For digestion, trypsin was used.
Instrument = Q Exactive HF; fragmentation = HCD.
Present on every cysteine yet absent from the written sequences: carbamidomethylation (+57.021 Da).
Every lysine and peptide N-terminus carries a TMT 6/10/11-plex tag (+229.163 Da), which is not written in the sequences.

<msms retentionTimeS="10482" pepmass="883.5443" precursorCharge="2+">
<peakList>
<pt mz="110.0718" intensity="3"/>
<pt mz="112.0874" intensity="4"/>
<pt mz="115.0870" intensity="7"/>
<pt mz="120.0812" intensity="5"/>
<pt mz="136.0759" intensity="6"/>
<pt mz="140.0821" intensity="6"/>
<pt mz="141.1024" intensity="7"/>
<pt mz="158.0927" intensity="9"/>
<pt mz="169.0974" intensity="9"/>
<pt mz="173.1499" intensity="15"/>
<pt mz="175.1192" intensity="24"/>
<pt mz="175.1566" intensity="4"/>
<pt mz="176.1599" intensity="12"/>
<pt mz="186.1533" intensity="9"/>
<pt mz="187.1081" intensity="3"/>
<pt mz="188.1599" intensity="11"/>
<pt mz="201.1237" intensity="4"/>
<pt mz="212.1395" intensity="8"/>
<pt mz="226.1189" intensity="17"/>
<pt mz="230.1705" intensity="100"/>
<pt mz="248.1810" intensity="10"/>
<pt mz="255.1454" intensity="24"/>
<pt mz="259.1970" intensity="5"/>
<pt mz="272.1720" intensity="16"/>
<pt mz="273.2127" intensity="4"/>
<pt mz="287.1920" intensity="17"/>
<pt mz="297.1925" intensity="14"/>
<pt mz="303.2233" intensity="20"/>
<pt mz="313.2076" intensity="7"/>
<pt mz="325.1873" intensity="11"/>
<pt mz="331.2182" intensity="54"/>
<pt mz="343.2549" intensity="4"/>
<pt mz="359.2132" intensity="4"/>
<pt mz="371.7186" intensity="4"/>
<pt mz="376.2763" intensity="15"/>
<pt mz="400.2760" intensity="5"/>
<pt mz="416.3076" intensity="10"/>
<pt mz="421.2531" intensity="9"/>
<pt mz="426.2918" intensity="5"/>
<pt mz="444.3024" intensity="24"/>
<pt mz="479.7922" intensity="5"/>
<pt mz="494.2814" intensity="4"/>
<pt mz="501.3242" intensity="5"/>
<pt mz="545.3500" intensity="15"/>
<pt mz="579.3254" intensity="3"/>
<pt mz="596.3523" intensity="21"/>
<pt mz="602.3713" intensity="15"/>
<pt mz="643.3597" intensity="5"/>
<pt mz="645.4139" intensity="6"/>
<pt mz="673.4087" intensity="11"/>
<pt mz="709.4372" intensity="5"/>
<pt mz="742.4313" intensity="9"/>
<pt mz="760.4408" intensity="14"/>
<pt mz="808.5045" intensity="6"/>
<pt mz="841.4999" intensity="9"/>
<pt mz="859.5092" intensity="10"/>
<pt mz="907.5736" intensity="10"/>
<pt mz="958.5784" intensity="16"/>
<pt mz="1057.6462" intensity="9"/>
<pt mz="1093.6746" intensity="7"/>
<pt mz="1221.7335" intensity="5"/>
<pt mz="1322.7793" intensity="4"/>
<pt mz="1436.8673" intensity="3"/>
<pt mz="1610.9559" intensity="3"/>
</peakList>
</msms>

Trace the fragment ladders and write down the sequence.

The precursor appears at m/z 883.5443 with charge 2+; its neutral mass is 1765.074 Da.

Series: y; read from: C-terminus; start: water plus a proton (19.018):
y1 175.1192: +156.1014 = R
y2 272.1720: +97.0528 = P
y ion 596.3523: +324.1803 = a gap, not read here
y ion 709.4372: +113.0849 = L/I
y ion 808.5045: +99.0673 = V
y ion 907.5736: +99.0691 = V
y ion 1093.6746: +186.1010 = maybe S + V; order not shown
y ion 1221.7335: +128.0589 = maybe Q, or A + G; order not shown
y ion 1322.7793: +101.0458 = T
Taking the last y ion from MH+ leaves 443.30 = maybe L/I + T, after taking off the terminal +229.16; order not shown

b-ion series, N-terminus onward, starting at 1.007 (a proton):
b1 331.2182: +330.2109 = T with the terminal +229.16
b2 444.3024: +113.0842 = L/I
b3 545.3500: +101.0476 = T
b4 602.3713: +57.0213 = G
b5 673.4087: +71.0374 = A
b6 760.4408: +87.0321 = S
b7 859.5092: +99.0684 = V
b8 958.5784: +99.0692 = V
b9 1057.6462: +99.0678 = V

That gives TLTGASVVVL<gap 324.1803>PR; these steps do not settle the rest. L stands for leucine or isoleucine, which have the same mass.

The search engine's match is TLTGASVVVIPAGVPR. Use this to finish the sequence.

PAGV accounts for the 324.1803 gap (calc. 324.180).
Calculated mass 1765.066 Da; observed 1765.074 Da.

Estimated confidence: 99%
Annotated peaks: 112.0874: imm R-NH3, 141.1024: int(PA-CO), 158.0927: y1-NH3, 169.0974: int(PA), 175.1192: y1, 187.1081: int(SV), 226.1189: int(PAG), 230.1705: intact tag, 255.1454: y2-NH3, 272.1720: y2, 303.2233: a1, 325.1873: int(PAGV), 331.2182: b1, 416.3076: a2, 426.2918: b2-H2O, 444.3024: b2, 545.3500: b3, 579.3254: y6-NH3, 596.3523: y6, 602.3713: b4, 645.4139: a5, 673.4087: b5, 709.4372: y7, 742.4313: b6-H2O, 760.4408: b6, 808.5045: y8, 841.4999: b7-H2O, 859.5092: b7, 907.5736: y9, 958.5784: b8, 1057.6462: b9, 1093.6746: y11, 1221.7335: y13, 1322.7793: y14